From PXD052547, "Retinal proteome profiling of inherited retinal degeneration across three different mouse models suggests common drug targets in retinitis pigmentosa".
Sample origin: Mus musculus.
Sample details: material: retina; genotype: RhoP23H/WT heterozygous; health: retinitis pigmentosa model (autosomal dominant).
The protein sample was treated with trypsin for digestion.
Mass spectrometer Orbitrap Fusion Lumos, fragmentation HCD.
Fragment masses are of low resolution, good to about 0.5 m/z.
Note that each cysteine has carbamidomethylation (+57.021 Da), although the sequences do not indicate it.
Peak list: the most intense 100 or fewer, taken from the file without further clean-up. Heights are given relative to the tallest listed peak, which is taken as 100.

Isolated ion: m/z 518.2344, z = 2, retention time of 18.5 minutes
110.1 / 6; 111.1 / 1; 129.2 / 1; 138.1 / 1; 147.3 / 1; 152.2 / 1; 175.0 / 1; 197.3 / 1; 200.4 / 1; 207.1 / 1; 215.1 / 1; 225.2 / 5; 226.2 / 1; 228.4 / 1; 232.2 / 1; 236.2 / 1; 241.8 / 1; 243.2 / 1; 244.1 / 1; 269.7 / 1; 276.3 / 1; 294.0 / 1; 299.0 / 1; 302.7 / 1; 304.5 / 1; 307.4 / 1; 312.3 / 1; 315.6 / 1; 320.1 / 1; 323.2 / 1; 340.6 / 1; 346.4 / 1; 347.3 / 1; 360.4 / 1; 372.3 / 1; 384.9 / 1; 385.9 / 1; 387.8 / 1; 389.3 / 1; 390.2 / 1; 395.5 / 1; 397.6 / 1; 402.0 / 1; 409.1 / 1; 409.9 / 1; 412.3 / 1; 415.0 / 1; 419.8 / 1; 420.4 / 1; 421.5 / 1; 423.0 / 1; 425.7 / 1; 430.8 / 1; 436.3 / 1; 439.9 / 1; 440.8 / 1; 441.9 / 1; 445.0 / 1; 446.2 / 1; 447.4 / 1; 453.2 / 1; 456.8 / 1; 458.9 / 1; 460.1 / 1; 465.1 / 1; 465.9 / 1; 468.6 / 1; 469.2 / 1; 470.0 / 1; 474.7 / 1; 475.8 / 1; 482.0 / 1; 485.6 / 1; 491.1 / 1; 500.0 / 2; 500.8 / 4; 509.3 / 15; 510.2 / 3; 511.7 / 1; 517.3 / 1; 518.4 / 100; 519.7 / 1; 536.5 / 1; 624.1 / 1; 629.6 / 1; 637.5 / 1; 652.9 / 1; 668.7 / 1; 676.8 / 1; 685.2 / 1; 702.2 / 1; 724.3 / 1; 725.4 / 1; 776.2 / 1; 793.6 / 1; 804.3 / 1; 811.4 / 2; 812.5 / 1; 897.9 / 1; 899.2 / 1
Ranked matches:
1) HSSSYNQGR: 0.99
Cleavages seen: 3 of 8; Protein match: Synaptoporin (Synpr, Q8BGN8); Protein's organism: Mus musculus; Neutral mass: 1034.454 Da
Peak assignments: 509.3 precursor-H2O++, 225.2 b2, 811.4 y7, 724.3 y6, 812.5 y7 isotope, 207.1 b2-H2O, 232.2 y2, 725.4 y6 isotope